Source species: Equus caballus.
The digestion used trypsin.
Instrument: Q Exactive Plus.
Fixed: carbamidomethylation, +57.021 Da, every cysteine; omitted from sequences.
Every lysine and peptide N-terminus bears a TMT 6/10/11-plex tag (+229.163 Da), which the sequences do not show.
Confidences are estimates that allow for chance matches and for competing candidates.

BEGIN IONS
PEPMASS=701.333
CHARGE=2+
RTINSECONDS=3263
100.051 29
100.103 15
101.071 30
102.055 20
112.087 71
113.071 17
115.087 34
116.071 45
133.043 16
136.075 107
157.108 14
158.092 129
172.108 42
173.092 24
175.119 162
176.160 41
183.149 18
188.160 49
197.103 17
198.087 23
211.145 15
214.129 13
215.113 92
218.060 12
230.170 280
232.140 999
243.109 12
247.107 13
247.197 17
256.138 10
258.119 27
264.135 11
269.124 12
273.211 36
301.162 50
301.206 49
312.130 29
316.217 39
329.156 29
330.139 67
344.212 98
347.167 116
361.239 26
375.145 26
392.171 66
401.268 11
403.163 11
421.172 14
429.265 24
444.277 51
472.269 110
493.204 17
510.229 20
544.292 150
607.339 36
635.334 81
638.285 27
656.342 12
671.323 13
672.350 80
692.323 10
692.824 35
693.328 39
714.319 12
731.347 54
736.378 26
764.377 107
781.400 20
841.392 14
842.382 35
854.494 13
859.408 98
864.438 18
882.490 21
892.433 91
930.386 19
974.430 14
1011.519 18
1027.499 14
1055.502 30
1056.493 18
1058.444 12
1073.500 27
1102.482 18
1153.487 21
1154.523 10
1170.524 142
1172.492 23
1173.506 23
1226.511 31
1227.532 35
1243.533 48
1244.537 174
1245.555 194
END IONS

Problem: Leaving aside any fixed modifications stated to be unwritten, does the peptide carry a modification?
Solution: Yes, this peptide carries deamidation on N7.

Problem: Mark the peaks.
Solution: [(175.12, "y1"), (232.14, "y2"), (347.17, "y3"), (510.23, "y4"), (638.29, "y5"), (930.39, "y7"), (1058.44, "y8"), (344.21, "b1"), (472.27, "b2"), (635.33, "b3"), (764.38, "b4"), (892.43, "b5"), (1055.50, "b6"), (1170.52, "b7"), (157.11, "y1-H2O"), (158.09, "y1-NH3"), (214.13, "y2-H2O"), (215.11, "y2-NH3"), (329.16, "y3-H2O"), (330.14, "y3-NH3"), (493.20, "y4-NH3"), (247.11, "y4-NH3++"), (1153.49, "b7-NH3"), (316.22, "a1"), (444.28, "a2"), (607.34, "a3"), (736.38, "a4"), (864.44, "a5"), (1027.50, "a6"), (692.32, "parent-H2O++"), (692.82, "parent-NH3++"), (403.16, "int. QYE-H2O"), (421.17, "int. QYE"), (101.07, "immonium Q"), (102.06, "immonium E"), (112.09, "immonium R-NH3"), (136.08, "immonium Y"), (230.17, "whole tag"), (693.33, "parent-NH3++ 13C")]

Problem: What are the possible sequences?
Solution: NQYEQYN[Deamidated]GR - 0.99

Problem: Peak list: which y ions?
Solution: y1, y2, y3, y4, y5, y7 and y8.

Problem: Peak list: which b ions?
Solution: b1, b2, b3, b4, b5, b6 and b7.